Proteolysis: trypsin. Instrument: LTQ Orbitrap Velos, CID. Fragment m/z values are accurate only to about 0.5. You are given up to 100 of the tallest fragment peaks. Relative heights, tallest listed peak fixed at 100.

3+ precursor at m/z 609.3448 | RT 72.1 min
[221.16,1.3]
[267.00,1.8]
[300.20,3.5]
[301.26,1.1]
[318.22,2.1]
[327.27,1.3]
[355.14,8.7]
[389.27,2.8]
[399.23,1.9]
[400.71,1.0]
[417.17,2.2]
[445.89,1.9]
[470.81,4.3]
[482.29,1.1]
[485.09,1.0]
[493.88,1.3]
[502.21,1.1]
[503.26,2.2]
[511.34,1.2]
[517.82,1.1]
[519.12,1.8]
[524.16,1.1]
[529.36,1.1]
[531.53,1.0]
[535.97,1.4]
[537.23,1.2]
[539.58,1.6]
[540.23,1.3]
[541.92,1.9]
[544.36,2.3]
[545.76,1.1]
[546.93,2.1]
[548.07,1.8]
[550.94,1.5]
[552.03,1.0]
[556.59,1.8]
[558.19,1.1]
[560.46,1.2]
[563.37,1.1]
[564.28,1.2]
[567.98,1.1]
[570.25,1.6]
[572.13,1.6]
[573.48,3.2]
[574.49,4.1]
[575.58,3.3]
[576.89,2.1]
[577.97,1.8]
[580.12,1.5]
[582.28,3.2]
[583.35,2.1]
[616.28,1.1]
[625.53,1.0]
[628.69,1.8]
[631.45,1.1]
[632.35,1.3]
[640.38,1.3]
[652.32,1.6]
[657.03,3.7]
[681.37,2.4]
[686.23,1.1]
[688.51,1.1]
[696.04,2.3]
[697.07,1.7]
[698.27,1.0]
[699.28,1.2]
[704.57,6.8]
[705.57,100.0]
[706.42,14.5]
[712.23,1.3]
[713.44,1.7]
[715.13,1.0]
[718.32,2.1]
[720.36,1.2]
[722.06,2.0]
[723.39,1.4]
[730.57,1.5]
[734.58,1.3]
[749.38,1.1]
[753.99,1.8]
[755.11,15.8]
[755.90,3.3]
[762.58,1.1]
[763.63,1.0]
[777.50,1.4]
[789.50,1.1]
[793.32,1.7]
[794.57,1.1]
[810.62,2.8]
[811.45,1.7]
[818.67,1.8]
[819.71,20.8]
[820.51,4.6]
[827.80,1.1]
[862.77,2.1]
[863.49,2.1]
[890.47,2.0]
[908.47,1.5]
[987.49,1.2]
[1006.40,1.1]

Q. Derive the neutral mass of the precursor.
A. It is 1825.013 Da, since (m/z − 1.00728) × 3 gives that value.

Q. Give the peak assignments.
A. 681.37 [y6+] | 657.03 [y12++] | 705.57 [y13++] | 755.11 [y14++] | 819.71 [y15++] | 318.22 [b3+] | 417.17 [b4+] | 573.48 [b11++] | 300.20 [b3-H2O+]

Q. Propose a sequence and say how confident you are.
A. TSEVPYAGINIGPVHK[+8.0142]K[+8.0142]
Reliability: 99%
Lower-ranked matches: none found

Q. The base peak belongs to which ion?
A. m/z: 705.57 | Ion: y13++ | Description: the last 13 residues (PYAGINIGPVHKK), charge 2+

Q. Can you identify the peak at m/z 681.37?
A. That peak, m/z 681.37, is y6+: the last 6 residues (GPVHKK), charge 1+.

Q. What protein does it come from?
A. Eukaryotic translation initiation factor 5B (EIF5B, O60841), residues 1000 to 1016.

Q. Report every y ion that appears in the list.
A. y6, y12, y13, y14 and y15.